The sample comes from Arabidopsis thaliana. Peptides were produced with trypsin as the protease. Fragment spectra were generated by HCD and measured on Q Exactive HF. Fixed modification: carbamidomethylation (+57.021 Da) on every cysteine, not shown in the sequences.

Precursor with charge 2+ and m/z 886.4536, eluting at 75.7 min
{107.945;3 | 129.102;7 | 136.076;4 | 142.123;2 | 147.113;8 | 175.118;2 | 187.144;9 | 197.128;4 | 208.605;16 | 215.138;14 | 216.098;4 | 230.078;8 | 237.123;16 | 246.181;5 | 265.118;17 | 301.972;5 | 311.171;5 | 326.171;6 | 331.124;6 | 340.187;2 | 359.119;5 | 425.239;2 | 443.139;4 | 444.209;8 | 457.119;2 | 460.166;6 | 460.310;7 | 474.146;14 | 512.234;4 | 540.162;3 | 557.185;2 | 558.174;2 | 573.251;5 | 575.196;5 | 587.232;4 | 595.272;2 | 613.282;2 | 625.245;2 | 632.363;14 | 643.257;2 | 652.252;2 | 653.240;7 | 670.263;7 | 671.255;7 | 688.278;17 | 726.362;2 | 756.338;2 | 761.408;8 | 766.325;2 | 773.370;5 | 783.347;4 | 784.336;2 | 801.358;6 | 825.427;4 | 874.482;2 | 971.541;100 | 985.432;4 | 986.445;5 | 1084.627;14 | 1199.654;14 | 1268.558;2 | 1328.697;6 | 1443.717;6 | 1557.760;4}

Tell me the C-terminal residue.
Residue: lysine (K).

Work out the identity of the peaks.
147.113 -> y_1 +K, 246.181 -> y_2 +V, 460.310 -> y_4 +TI, 632.363 -> y_6 +GD, 761.408 -> y_7 +E, 874.482 -> y_8 +I, 971.541 -> y_9 +P, 1084.627 -> y_10 +L, 1199.654 -> y_11 +D, 1328.697 -> y_12 +E, 1443.717 -> y_13 +D, 1557.760 -> y_14 +N, 215.138 -> b_2 +IT, 444.209 -> b_4 +ND, 573.251 -> b_5 +E, 688.278 -> b_6 +D, 801.358 -> b_7 +L, 129.102 -> y_1-18, 197.128 -> b_2-18, 311.171 -> b_3-18, 670.263 -> b_6-18, 671.255 -> b_6-17, 783.347 -> b_7-18, 784.336 -> b_7-17, 187.144 -> a_2, 773.370 -> a_7, 216.098 -> internal-TN, 230.078 -> internal-ND, 326.171 -> internal-DLP, 331.124 -> internal-TND, 340.187 -> internal-PIE, 359.119 -> internal-NDE, 460.166 -> internal-TNDE, 474.146 -> internal-NDED, 512.234 -> internal-PIEGD, 613.282 -> internal-PIEGDT

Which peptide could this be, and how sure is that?
ITNDEDLPIEGDTIVK (prob. 0.99)

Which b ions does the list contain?
b2, b4, b5, b6 and b7.

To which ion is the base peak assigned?
m/z 971.541 is identified as y_9, representing the last 9 residues (PIEGDTIVK), charge 1+.

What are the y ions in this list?
y1, y2, y4, y6, y7, y8, y9, y10, y11, y12, y13 and y14.

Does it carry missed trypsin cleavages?
Count: 0.